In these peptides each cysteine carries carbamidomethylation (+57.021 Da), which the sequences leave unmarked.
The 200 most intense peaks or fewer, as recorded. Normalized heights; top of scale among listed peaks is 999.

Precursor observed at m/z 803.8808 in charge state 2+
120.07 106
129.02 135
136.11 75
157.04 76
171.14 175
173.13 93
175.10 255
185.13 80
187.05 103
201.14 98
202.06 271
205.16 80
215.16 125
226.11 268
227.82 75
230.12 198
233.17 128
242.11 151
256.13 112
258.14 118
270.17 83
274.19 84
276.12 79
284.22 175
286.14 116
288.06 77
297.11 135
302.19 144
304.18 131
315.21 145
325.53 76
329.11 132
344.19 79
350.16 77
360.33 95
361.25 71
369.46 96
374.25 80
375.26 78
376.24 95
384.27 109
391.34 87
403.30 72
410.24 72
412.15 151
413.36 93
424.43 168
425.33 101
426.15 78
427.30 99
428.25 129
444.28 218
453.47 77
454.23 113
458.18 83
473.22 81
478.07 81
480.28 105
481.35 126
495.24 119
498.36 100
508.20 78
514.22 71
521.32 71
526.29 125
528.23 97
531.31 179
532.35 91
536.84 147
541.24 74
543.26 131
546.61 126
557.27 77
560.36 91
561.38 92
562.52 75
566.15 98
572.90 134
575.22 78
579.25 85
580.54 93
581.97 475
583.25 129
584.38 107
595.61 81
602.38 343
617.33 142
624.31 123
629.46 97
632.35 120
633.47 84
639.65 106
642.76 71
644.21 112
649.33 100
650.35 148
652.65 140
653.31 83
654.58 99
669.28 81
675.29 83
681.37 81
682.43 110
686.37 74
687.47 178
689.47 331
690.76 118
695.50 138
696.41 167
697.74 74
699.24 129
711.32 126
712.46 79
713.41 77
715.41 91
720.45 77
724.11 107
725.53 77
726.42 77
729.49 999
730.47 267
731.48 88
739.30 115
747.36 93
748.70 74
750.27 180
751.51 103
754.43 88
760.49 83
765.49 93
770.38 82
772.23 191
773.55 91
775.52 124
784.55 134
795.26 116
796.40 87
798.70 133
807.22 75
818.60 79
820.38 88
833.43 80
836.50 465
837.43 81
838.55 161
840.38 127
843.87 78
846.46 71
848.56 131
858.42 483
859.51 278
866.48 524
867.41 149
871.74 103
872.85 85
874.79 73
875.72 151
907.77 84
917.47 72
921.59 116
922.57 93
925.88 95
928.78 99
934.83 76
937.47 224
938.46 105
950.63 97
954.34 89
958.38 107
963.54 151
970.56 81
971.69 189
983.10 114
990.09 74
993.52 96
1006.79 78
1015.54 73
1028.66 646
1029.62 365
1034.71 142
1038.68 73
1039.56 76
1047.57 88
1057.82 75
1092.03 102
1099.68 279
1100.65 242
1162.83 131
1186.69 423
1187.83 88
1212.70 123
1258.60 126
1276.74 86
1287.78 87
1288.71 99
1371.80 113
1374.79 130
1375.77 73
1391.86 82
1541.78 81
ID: MTSTSAGLEPAEAWR
Confidence in the match: very strong, 99%
Alternative assignments: none in contention
Modified residues: none
Monoisotopic mass: 1605.7457 Da
Precursor mass error: +0.8 ppm
Explained intensity: 22%
Bond coverage: 9 of 14
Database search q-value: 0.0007
Species: Toxoplasma gondii
Precursor neutral mass: 1605.747 Da
Peak identities: y(6) = 729.49; y(9) = 1028.66; y(7) = 858.42; y(11) = 1186.69; y(9) 13C = 1029.62; y(10) = 1099.68; y(7) 13C = 859.51; y(6) 13C = 730.47; y(10) 13C = 1100.65; y(8) = 971.69; b(3)-H2O = 302.19; y(13) = 1374.79; b(2) = 233.17; b(2)-H2O = 215.16; y(5) = 632.35; p-H2O^2+ = 795.26; a(5) = 480.28; y(4) or b(6)-H2O = 561.38; y(11) 13C = 1187.83; y(12) = 1287.78; b(6) = 579.25; a(2) = 205.16; y(2)-NH3 = 344.19; b(5) = 508.20; y(13) 13C = 1375.77; b(4)-H2O = 403.30

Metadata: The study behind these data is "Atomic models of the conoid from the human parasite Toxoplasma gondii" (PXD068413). Sample organism: Toxoplasma gondii. For digestion, trypsin was used. Note that the instrument was Orbitrap Eclipse. The fragment scans are low resolution (about ±0.5 m/z).